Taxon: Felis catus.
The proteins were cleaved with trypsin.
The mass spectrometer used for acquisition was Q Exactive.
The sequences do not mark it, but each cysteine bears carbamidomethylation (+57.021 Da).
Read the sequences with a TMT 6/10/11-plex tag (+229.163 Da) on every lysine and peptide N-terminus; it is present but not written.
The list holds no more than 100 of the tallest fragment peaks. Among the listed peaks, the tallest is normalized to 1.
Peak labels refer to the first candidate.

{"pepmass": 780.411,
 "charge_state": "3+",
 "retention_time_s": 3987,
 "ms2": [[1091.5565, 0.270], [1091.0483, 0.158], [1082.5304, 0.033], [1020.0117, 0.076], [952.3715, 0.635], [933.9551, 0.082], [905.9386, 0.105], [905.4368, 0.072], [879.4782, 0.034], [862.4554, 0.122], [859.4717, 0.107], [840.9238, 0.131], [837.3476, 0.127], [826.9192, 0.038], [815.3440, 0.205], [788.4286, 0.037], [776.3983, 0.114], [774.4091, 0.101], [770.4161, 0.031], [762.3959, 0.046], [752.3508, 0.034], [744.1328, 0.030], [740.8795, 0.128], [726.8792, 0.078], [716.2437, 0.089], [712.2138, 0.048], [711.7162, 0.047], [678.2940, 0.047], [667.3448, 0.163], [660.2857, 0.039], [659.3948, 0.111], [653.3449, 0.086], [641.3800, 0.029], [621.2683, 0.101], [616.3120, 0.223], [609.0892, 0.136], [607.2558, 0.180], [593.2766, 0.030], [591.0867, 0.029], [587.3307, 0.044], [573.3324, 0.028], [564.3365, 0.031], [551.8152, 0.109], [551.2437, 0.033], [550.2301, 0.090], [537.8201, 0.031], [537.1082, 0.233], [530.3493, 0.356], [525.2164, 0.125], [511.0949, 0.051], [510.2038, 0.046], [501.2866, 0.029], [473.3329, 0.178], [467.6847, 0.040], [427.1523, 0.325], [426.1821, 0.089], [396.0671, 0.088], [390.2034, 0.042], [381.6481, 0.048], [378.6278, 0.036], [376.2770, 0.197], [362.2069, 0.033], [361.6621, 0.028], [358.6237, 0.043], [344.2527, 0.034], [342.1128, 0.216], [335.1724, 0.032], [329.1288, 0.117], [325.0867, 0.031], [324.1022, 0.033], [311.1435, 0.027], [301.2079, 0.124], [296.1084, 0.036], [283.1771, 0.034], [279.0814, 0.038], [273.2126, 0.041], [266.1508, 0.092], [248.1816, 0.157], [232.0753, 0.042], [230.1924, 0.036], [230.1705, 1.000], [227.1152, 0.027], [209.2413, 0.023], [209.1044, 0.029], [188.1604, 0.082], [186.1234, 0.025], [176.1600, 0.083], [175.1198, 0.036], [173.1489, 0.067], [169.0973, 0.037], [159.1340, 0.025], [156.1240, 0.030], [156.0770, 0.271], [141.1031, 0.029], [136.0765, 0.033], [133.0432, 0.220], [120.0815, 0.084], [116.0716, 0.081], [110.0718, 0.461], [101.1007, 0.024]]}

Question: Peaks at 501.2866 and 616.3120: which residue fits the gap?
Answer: Observed 115.0254, residue mass 115.0269, matched to aspartate (D).

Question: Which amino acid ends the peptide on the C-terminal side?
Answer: Lysine (K)

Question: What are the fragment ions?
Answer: 376.2770 y1 +K, 473.3329 y2 +P, 530.3493 y3 +G, 659.3948 y4 +E, 788.4286 y5 +E, 859.4717 y6 +A, 862.4554 y11^2+, 1020.0117 y14^2+ +AED, 301.2079 b1 +A, 501.2866 b3 +AE, 616.3120 b4 +D, 551.8152 b6^2+ +KE, 587.3307 b7^2+ +A, 667.3448 b8^2+ +C, 740.8795 b9^2+ +F, 776.3983 b10^2+ +A, 840.9238 b11^2+ +E, 905.4368 b12^2+ +E, 933.9551 b13^2+ +G, 641.3800 y4-18, 770.4161 y5-18, 273.2126 a1, 344.2527 a2, 774.4091 prec-18^3+, 120.0815 F immonium, 133.0432 C(cam) immonium, 230.1705 intact tag, 905.9386 b12^2+ isotope

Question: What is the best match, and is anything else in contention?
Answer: AAEDKEACFAEEGPK - 0.99